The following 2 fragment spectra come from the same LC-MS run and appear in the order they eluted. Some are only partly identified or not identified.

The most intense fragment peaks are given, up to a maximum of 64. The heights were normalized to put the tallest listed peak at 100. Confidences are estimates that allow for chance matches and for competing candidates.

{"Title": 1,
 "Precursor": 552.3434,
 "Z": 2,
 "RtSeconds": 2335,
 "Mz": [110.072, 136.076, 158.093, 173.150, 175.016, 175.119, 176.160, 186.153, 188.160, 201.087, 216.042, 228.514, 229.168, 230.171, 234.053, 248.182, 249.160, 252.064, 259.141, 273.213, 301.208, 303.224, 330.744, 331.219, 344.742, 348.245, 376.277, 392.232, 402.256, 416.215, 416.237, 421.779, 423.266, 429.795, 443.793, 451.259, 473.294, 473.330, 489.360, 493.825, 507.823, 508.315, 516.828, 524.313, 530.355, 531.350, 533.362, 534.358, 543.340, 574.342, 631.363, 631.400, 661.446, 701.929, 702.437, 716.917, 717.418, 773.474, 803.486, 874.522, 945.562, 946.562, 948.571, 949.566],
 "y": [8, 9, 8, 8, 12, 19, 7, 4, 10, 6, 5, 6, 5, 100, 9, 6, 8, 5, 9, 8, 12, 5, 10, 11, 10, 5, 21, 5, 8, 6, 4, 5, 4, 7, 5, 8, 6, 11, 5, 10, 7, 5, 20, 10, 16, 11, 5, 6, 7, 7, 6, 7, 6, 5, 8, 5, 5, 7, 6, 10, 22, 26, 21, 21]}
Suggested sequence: (tmt)-ATATGPK(tmt)
P(correct): 85%
Other contenders: another sequence or form - 15%
Neutral mass: 1102.672 Da
Ion assignments: tag ion at 230.171, a1 at 273.213, b1 at 301.208, y1 at 376.277, b2 at 402.256, b3 at 473.294, y2 at 473.330, y3 at 530.355, prec-H2O^2 at 543.340, b4 at 574.342, b5 at 631.363, y4 at 631.400, y5 at 702.437, y6 at 803.486

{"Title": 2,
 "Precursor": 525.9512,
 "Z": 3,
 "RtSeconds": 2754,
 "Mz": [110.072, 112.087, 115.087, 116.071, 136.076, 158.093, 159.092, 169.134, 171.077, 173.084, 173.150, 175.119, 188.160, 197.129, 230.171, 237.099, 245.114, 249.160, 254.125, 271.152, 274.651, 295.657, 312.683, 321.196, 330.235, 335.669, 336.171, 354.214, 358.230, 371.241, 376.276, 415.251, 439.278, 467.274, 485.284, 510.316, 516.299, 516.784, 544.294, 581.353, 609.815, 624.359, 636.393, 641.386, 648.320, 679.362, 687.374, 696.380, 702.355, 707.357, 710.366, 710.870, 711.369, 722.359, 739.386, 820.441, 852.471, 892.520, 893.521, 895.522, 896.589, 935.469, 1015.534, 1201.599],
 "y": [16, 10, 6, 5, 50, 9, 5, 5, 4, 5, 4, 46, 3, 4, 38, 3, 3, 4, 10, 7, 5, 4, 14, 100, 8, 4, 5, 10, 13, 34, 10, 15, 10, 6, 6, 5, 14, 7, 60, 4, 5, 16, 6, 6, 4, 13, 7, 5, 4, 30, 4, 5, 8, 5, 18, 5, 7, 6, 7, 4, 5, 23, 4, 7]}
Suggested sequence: no confident match
Neutral mass: 1574.832 Da

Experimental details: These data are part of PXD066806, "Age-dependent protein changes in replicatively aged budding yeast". Species: Saccharomyces cerevisiae. Recorded for this sample: strain: BY4743 (diploid); material: isolated nuclei. Protease used: trypsin. Measurements were performed with Q Exactive as the instrument.